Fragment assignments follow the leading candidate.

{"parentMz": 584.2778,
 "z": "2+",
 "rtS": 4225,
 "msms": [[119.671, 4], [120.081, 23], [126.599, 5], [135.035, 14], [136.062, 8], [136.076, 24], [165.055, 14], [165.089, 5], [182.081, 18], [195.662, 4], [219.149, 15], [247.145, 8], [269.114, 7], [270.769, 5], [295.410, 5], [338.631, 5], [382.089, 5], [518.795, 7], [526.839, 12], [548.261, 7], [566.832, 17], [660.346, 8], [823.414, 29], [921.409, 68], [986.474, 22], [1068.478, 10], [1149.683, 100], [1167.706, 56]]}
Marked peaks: 120.08 -> imm F; 136.08 -> imm Y; 182.08 -> y1; 219.15 -> a2; 247.15 -> b2; 660.35 -> b6; 823.41 -> b7; 921.41 -> y7; 986.47 -> b8; 1068.48 -> y8
Candidate: VFADRAYYY (99%)
Modifications: none
Chemical formula: C57H74N12O15
Error: +1.2 ppm
Share of listed intensity explained: 44%
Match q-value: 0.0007
From protein: Dual oxidase 2 (DUOX2, Q9NRD8)
Residues: 1055-1063
Taxon: Homo sapiens

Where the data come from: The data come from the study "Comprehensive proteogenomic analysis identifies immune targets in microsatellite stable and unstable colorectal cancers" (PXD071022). Source species: Homo sapiens. Recorded for this sample: material: primary tumor tissue (colon); clinical group: colorectal adenocarcinoma; extract: HLA class I peptides (W6/32 immunoprecipitation). Enzyme field: none; sample not digested. The mass spectrometer was Orbitrap Ascend.